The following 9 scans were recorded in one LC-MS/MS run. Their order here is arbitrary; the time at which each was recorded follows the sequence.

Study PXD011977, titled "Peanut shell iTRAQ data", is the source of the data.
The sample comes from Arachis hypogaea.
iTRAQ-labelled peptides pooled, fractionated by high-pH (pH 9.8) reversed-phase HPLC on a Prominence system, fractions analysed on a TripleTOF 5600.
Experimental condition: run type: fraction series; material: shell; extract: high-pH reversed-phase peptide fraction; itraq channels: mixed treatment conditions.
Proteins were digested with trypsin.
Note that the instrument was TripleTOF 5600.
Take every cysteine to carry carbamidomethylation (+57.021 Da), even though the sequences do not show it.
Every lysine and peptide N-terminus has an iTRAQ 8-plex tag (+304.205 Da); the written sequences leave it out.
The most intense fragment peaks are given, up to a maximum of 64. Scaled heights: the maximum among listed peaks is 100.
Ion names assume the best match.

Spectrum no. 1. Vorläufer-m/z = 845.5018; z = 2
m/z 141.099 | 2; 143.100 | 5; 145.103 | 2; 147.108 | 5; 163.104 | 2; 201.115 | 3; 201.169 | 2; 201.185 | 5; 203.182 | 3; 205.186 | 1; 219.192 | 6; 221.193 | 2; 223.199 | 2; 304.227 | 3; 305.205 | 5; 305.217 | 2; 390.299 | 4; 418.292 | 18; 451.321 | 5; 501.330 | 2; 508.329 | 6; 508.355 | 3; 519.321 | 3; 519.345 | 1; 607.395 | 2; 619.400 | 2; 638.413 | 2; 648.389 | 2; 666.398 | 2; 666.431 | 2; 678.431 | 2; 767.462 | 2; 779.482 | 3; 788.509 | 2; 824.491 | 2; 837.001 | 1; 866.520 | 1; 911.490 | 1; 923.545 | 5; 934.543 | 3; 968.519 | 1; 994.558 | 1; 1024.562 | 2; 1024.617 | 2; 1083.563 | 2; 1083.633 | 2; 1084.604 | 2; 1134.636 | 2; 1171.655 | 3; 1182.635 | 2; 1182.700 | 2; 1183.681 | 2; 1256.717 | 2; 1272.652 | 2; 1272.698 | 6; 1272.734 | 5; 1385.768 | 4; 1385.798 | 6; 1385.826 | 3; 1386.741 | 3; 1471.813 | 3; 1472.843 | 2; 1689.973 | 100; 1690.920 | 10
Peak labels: 390.299 a(1), 418.292 b(1), 451.321 y(1), 501.330 b(2)-H2O, 519.345 b(2), 638.413 a(3), 767.462 b(4), 779.482 y(5), 824.491 b(5), 837.001 precursor-NH3++, 866.520 y(6), 923.545 y(7), 994.558 b(7)-H2O, 1171.655 y(9), 1272.698 y(10)
What it could be:
* ITFTGSTAVGK, 99%
RT: 17.3 min

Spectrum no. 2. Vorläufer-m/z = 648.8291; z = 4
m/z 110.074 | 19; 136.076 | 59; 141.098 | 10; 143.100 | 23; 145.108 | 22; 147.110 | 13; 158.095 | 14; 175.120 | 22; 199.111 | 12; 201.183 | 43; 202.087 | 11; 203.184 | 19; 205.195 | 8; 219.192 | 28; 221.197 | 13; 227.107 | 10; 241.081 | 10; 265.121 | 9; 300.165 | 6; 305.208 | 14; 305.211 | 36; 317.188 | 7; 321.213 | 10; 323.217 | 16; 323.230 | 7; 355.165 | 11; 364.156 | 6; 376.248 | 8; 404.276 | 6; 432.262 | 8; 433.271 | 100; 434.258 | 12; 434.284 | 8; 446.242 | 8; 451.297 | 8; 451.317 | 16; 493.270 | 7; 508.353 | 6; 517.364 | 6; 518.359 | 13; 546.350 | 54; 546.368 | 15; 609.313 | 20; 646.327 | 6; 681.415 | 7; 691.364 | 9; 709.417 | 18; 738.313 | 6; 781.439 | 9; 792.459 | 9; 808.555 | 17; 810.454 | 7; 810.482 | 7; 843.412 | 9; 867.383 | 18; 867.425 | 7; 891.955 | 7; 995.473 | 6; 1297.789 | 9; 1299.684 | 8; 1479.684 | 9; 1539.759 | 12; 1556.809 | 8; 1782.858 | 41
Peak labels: 136.076 imm(Y), 158.095 y(1)-NH3, 175.120 y(1), 300.165 y(3)-NH3, 305.211 tag ion, 317.188 y(3), 433.271 b(1), 446.242 y(4), 518.359 a(2), 546.350 b(2), 681.415 a(3), 709.417 b(3), 792.459 b(4)-H2O, 810.454 b(4), 843.412 y(11)++, 867.383 y(7), 891.955 y(12)++, 1299.684 y(8), 1539.759 y(10)-NH3, 1556.809 y(10), 1782.858 y(12)
What it could be:
* QLYTPEQEKEEYEAAR, 99%
RT: 16.7 min

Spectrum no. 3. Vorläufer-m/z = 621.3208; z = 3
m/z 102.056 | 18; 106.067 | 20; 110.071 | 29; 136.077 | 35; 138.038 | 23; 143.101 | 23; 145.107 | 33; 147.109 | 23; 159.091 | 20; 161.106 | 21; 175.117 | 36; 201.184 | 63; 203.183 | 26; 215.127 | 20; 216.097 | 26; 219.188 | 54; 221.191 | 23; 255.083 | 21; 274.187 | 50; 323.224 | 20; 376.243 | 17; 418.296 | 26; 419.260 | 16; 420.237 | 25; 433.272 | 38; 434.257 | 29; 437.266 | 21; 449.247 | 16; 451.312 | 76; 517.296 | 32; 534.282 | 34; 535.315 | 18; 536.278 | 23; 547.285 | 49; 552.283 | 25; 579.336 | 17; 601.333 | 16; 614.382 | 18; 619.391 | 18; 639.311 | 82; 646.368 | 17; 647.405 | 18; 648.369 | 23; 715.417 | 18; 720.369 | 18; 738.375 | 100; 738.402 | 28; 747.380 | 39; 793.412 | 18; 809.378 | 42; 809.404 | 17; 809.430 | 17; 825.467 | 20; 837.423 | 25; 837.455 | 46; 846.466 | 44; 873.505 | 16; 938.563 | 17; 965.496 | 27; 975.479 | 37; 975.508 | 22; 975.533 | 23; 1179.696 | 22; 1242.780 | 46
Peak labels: 102.056 imm(E), 175.117 y(1), 274.187 y(2), 433.272 b(1), 547.285 y(5), 601.333 b(3)-NH3, 846.466 b(5), 975.508 b(6)
What it could be:
* QGQEVELQVGTDVR, 99%
RT: 15.8 min

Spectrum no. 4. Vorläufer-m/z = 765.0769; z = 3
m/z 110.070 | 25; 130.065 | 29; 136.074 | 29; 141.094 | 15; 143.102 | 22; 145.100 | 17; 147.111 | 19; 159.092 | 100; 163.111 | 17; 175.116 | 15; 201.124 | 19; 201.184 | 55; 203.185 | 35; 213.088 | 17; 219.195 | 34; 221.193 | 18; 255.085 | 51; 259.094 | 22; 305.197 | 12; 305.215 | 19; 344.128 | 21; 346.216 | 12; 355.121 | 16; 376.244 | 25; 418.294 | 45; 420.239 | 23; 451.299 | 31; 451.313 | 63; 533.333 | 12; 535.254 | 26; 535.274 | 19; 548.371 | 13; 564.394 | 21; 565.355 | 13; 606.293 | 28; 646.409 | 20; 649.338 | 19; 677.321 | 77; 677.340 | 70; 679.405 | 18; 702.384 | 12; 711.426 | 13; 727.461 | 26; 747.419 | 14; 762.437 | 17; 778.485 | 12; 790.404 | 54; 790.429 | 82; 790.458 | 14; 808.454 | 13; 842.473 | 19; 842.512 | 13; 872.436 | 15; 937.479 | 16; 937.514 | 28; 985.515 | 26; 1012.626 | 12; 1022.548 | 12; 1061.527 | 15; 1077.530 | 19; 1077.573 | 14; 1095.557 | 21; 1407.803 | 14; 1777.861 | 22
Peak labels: 136.074 imm(Y), 159.092 imm(W), 420.239 b(1), 451.313 y(1), 535.274 b(2), 564.394 y(2), 606.293 b(3), 649.338 a(4), 677.340 b(4), 727.461 y(3), 790.429 b(5), 842.473 y(4), 937.479 b(6), 937.514 y(14)++, 1077.530 b(8)-H2O, 1095.557 b(8)
What it could be:
* DDAALFASWGIDYLK, 99%
RT: 53.4 min

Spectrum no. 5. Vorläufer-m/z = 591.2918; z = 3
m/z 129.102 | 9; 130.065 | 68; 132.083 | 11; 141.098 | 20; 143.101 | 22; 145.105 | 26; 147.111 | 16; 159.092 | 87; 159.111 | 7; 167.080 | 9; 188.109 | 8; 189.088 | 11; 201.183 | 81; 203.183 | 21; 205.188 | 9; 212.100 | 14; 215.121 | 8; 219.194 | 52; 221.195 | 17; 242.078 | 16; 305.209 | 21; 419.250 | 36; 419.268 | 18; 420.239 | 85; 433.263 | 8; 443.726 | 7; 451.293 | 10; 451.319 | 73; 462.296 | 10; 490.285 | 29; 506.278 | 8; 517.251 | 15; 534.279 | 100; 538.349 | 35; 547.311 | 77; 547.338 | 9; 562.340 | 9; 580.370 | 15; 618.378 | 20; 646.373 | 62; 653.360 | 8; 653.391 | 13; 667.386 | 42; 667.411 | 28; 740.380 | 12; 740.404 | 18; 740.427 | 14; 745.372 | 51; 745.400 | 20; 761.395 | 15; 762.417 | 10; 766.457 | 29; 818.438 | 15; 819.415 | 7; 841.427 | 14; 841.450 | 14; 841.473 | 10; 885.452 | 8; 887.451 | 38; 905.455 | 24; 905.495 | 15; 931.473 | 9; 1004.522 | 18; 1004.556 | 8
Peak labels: 159.092 imm(W), 305.209 tag ion, 420.239 b(1), 451.319 y(1), 506.278 a(2), 517.251 b(2)-NH3, 534.279 b(2), 538.349 y(2), 740.404 y(4), 745.372 b(4), 841.450 y(5), 931.473 b(5)
What it could be:
* DNPNWTSDSK, 99%
RT: 8.0 min

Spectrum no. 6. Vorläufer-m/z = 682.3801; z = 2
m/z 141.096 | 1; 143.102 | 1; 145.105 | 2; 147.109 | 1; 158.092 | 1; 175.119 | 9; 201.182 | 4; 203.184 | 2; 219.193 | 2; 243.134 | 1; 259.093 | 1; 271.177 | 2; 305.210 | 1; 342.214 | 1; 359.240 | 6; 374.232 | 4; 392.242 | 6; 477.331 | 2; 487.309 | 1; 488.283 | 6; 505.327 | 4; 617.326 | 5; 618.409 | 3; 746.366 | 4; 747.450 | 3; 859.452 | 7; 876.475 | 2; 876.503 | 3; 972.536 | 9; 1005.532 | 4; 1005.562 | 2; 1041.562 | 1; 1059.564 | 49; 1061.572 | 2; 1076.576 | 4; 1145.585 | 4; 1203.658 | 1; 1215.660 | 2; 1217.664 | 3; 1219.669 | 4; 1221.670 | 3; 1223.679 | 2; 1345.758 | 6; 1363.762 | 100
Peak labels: 158.092 y(1)-NH3, 175.119 y(1), 271.177 y(2)-NH3, 305.210 tag ion, 342.214 y(3)-NH3, 359.240 y(3), 392.242 b(1), 477.331 a(2), 488.283 y(4), 505.327 b(2), 617.326 y(5), 618.409 b(3), 746.366 y(6), 747.450 b(4), 859.452 y(7), 876.503 b(5), 972.536 y(8), 1005.532 b(6), 1076.576 b(7), 1363.762 precursor
What it could be:
* SLLEEEAIR, 99%
RT: 19.3 min

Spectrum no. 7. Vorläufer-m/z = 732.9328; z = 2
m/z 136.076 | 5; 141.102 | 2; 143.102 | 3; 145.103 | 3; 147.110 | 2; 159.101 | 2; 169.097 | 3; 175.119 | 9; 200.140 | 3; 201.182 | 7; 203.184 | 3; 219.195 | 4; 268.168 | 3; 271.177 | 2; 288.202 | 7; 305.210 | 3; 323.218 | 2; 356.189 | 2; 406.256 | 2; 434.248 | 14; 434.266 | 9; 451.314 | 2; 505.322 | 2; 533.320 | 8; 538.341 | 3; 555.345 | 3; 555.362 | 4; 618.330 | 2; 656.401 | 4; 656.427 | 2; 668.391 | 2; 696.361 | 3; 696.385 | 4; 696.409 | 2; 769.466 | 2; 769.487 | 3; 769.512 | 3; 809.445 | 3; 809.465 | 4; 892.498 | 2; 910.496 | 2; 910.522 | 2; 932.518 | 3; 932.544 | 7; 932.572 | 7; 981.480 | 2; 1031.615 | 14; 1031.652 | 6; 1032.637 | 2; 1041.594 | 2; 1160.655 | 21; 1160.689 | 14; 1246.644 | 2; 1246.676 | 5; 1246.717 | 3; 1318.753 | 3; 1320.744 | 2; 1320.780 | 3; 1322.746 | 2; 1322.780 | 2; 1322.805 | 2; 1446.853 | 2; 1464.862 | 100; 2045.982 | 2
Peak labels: 136.076 imm(Y), 175.119 y(1), 271.177 y(2)-NH3, 288.202 y(2), 305.210 tag ion, 406.256 a(1), 434.248 b(1), 505.322 a(2), 533.320 b(2), 538.341 y(5)-NH3, 555.362 y(5), 656.401 y(6), 668.391 a(3), 696.385 b(3), 769.487 y(7), 809.465 b(4), 892.498 b(5)-H2O, 910.522 b(5), 932.544 y(8), 1031.615 y(9), 1464.862 precursor
What it could be:
* EVYLTPAVLR, 99%
RT: 26.8 min

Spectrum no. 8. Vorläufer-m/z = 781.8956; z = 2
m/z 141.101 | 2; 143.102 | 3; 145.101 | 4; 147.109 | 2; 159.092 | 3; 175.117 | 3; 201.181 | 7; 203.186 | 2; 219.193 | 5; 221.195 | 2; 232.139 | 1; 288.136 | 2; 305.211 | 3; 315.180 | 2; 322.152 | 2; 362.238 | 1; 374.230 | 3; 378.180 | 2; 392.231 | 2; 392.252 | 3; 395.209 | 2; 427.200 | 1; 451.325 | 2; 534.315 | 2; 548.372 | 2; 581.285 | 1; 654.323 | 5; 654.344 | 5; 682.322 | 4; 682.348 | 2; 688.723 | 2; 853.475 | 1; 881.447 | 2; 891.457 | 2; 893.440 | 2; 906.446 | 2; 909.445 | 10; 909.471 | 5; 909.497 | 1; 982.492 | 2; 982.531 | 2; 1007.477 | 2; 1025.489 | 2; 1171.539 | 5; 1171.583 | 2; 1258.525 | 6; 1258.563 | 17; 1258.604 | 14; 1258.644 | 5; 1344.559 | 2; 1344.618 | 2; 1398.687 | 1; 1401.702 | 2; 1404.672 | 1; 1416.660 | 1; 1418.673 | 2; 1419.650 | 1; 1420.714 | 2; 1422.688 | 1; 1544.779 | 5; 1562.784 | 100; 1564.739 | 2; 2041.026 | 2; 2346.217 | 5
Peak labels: 159.092 imm(W), 175.117 y(1), 232.139 y(2), 305.211 tag ion, 378.180 y(3)-NH3, 392.252 b(1), 395.209 y(3), 581.285 y(4), 654.344 b(3), 682.322 y(5), 891.457 y(7)-H2O, 909.445 y(7), 982.531 b(6), 1007.477 y(8)-NH3, 1171.539 y(9), 1562.784 precursor
What it could be:
* SFDQVTWYGR, 99%
RT: 24.2 min

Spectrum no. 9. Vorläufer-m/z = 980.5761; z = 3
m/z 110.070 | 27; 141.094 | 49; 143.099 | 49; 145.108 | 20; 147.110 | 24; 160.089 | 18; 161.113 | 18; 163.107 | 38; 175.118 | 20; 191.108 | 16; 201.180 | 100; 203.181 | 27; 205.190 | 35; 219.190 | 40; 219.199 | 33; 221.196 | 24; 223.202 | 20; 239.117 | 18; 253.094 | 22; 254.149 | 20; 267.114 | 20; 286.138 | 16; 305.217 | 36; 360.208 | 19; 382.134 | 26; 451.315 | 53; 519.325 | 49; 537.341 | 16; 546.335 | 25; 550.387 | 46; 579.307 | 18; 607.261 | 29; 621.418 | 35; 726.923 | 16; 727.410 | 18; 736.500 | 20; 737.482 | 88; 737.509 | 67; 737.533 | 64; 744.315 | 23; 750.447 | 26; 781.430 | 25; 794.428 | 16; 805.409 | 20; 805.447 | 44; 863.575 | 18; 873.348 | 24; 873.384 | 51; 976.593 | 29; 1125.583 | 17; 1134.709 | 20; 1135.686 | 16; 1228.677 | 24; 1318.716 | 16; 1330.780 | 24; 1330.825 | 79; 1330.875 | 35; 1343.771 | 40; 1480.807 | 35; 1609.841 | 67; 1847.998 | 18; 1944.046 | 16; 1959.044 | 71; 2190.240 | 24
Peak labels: 110.070 imm(H), 254.149 internal PVG, 382.134 internal DHE, 451.315 y(1), 537.341 b(4)-H2O++, 546.335 b(4)++, 550.387 y(2), 607.261 internal PWAHD, 621.418 y(3), 737.509 b(1), 744.315 internal PWAHDH, 805.447 b(8)++, 1134.709 y(8), 1330.825 y(10), 1343.771 b(6), 1480.807 b(7), 1609.841 b(8), 2190.240 b(14)
What it could be:
* KPWAHDHEPVGTLLEAVK, 99%
RT: 23.1 min